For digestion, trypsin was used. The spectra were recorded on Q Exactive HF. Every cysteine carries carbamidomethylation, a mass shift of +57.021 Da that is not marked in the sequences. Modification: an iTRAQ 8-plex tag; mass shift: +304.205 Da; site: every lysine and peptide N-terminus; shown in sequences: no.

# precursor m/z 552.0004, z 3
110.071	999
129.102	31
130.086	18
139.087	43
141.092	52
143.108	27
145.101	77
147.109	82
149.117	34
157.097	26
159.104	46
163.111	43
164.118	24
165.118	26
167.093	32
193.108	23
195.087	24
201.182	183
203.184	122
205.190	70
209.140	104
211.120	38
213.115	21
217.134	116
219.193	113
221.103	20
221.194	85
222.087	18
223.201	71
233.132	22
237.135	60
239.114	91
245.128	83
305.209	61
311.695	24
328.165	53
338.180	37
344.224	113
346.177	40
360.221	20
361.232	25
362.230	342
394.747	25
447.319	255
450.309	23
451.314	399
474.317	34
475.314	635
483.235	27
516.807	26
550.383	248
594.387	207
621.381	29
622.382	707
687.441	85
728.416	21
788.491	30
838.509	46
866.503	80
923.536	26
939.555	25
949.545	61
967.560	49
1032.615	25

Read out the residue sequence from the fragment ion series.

For the precursor at m/z 552.0004 in charge state 3+, the neutral mass is 1652.979 Da.

In the y series, reading runs from the C-terminus and begins at water plus a proton (19.018):
y1 451.314: +432.296 = K(+304.21)
y2 550.383: +99.069 = V
y3 687.441: +137.058 = H
y4 788.491: +101.050 = T
y6 1032.615: +244.124 = a gap that could be F + P, or L/I + M
Gap from the last y ion to MH+: 621.37 = a gap of unknown composition

The b series is read from the N-terminus and starts from a proton (1.007):
b1 362.230: +361.223 = G with the terminal +304.21
b2 475.314: +113.084 = L/I
b3 622.382: +147.068 = F
b5 866.503: +244.121 = a gap that could be F + P, or L/I + M

Putting the steps together: GLF[244.121]THVK. This is not a full sequence. Each L may be isoleucine.

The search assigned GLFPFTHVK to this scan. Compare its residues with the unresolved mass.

244.121 Da is PF, whose residues add up to 244.121.
Its calculated mass is 1652.986 Da, and the precursor gives 1652.979.

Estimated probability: 0.99
Assignments: 110.071 is imm H | 622.382 is b3 | 475.314 is b2 | 451.314 is y1 | 362.230 is b1 | 447.319 is a2 | 550.383 is y2 | 594.387 is a3 | 217.134 is internal FP-CO | 344.224 is y3 2+ | 209.140 is internal HV-CO | 239.114 is internal TH | 687.441 is y3 | 245.128 is internal FP | 866.503 is b5 | 305.209 is tag ion | 949.545 is b6-H2O | 237.135 is internal HV | 838.509 is a5 | 211.120 is internal TH-CO | 338.180 is internal THV | 788.491 is y4 | 483.235 is internal PFTH | 516.807 is y6 2+ | 394.747 is y4 2+ | 1032.615 is y6 | 221.103 is internal TH-H2O